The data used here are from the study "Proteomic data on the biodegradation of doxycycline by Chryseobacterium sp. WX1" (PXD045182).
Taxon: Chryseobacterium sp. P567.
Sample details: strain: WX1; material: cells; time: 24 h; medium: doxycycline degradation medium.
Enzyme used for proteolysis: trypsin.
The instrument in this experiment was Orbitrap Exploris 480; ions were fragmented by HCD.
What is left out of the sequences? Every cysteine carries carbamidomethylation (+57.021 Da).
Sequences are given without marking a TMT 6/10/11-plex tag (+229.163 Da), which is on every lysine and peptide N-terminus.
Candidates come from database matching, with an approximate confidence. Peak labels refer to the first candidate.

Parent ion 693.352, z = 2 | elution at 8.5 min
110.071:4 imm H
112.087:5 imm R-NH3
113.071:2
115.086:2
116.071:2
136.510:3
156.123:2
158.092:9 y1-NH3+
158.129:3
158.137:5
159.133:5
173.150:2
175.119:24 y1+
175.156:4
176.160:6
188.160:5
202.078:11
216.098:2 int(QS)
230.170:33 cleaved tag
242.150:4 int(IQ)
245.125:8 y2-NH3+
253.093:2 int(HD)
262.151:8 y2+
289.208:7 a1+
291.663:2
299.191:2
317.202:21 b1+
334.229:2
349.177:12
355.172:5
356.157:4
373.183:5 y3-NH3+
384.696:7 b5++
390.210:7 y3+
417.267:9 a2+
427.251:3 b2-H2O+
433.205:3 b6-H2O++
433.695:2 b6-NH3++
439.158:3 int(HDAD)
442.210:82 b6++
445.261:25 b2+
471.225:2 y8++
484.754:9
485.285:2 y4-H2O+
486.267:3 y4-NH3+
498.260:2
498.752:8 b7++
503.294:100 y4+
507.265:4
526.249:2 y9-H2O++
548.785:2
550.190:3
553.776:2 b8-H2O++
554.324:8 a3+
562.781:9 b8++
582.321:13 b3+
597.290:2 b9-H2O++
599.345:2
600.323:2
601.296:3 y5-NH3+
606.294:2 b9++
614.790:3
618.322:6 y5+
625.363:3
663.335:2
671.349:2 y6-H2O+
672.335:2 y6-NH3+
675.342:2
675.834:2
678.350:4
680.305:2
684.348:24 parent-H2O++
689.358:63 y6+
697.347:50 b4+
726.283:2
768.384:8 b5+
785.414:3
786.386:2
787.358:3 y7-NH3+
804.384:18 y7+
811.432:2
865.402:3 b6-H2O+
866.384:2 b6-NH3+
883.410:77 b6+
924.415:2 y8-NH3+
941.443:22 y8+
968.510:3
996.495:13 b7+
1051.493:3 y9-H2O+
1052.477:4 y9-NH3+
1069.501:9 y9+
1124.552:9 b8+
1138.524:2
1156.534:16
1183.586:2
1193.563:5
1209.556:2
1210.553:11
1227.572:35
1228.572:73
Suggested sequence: SQHDADIQSR, probability 99%
Mods: only the fixed ones; Matched intensity: 73%; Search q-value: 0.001; Precursor neutral mass: 1384.689 Da; Stretches of unproven order: none